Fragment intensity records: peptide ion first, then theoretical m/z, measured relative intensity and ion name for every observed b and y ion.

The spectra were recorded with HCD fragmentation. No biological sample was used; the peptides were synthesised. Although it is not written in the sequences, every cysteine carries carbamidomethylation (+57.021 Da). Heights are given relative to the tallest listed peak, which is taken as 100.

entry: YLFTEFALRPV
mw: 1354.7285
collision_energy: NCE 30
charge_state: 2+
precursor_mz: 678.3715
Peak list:
215.1390: 44 y2
277.1547: 88 b2
371.2401: 25 y3
424.2231: 11 b3
484.3242: 23 y4
525.2708: 4 b4
540.2979: 2 y9^2
555.3613: 36 y5
654.3134: 2 b5
702.4297: 71 y6
831.4723: 47 y7
872.4189: 1 b7
932.5200: 78 y8
1079.5884: 100 y9
1141.6040: 22 b9
1192.6725: 6 y10

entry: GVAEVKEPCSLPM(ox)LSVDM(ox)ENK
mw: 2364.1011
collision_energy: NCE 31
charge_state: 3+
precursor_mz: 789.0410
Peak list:
147.1128: 3 y1
157.0972: 12 b2
228.1343: 11 b3
261.1557: 9 y2
357.1768: 13 b4
405.7214: 3 b8^2
456.2453: 8 b5
537.2337: 10 y4
549.7439: 2 y9^2
584.3402: 2 b6
598.2703: 100 y10^2
652.2607: 14 y5
713.3828: 21 b7
751.3291: 8 y6
826.8701: 2 y14^2
838.3611: 31 y7
951.4452: 28 y8
955.4388: 2 y16^2
970.4662: 6 b9
1057.4983: 16 b10
1098.4806: 8 y9
1105.0129: 2 y19^2
1170.5823: 32 b11
1195.5333: 41 y10

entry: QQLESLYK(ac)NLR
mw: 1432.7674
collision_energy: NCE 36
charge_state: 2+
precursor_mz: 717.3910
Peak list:
175.1190: 29 y1
257.1244: 18 b2
288.2030: 8 y2
368.2110: 2 y5^2
370.2085: 4 b3
402.2459: 18 y3
572.3515: 31 y4
735.4148: 61 y5
848.4988: 35 y6
935.5309: 100 y7
1064.5735: 73 y8
1177.6576: 80 y9
1305.7162: 1 y10

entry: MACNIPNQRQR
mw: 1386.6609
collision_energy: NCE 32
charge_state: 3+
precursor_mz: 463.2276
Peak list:
175.1190: 7 y1
203.0849: 10 b2
303.1775: 2 y2
351.1937: 2 y5^2
363.1155: 3 b3
399.7201: 38 y6^2
456.2621: 15 y7^2
513.2836: 38 y8^2
593.2989: 100 y9^2
628.8174: 99 y10^2
798.4329: 8 y6

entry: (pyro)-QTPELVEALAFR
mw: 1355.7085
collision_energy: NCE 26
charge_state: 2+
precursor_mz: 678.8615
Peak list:
175.1190: 5 y1
310.1397: 6 b3
322.1874: 13 y2
393.2245: 24 y3
439.1823: 58 b4
506.3085: 11 y4
552.2664: 47 b5
572.8217: 74 y10^2
577.3456: 25 y5
623.3455: 4 y11^2
651.3348: 22 b6
706.3882: 100 y6
780.3774: 6 b7
805.4567: 57 y7
851.4146: 6 b8
918.5407: 19 y8
964.4986: 2 b9
1047.5834: 4 y9
1144.6361: 1 y10

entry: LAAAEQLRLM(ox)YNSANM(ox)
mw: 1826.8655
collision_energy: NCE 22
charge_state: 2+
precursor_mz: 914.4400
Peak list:
166.0532: 29 y1
256.1656: 12 b3
280.0962: 100 y2
327.2027: 13 b4
351.1333: 43 y3
438.1653: 38 y4
456.2453: 14 b5
552.2083: 31 y5
584.3038: 14 b6
697.3879: 24 b7
715.2715: 41 y6
739.3770: 17 b13^2
786.8609: 16 y13^2
822.3795: 9 y14^2
831.9171: 55 b15^2
853.4890: 34 b8
862.3069: 13 y7
966.5731: 32 b9
975.3911: 17 y8
1113.6085: 65 b10
1131.4922: 33 y9
1244.5762: 15 y10
1276.6719: 39 b11
1372.6348: 12 y11
1390.7147: 29 b12
1477.7468: 12 b13
1548.7839: 50 b14

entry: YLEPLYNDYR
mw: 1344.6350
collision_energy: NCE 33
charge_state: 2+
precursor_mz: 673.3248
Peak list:
175.1190: 6 y1
277.1547: 60 b2
338.1823: 55 y2
406.1973: 7 b3
453.2092: 5 y3
470.7298: 22 y7^2
567.2521: 17 y4
730.3155: 29 y5
843.3995: 14 y6
940.4523: 100 y7
1069.4949: 24 y8
1182.5790: 3 y9

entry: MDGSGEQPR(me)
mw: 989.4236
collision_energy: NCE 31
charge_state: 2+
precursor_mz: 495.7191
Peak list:
189.1346: 14 y1
247.0747: 40 b2
286.1874: 29 y2
304.0962: 13 b3
414.2459: 29 y3
543.2885: 6 y4
600.3100: 57 y5
687.3420: 21 y6
744.3635: 100 y7
859.3904: 89 y8